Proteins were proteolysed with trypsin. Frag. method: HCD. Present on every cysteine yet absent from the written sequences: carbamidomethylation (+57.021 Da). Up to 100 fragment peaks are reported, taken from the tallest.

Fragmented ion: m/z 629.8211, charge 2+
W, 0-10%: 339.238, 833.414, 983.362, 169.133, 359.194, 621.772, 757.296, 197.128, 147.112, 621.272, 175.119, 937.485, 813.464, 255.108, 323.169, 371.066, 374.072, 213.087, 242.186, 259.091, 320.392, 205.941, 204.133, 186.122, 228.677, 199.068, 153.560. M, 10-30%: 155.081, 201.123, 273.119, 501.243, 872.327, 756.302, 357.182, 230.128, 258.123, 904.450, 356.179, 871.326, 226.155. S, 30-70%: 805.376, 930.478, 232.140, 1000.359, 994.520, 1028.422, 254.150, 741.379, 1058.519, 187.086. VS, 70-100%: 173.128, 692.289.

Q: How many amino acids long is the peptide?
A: A total of 12 residues.

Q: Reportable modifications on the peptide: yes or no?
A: Yes, report oxidation on M8.

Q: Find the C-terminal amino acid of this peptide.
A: It is lysine (K).

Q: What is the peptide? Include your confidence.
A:
- TVGPVLGM(ox)EPDK, very high

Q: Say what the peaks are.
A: 147.112 is y1+ | 359.194 is y3+ | 692.289 is y6+ | 805.376 is y7+ | 904.450 is y8+ | 501.243 is y9++ | 1058.519 is y10+ | 201.123 is b2+ | 741.379 is y7-CH4SO+ | 994.520 is y10-CH4SO+ | 173.128 is a2+ | 254.150 is VGP internal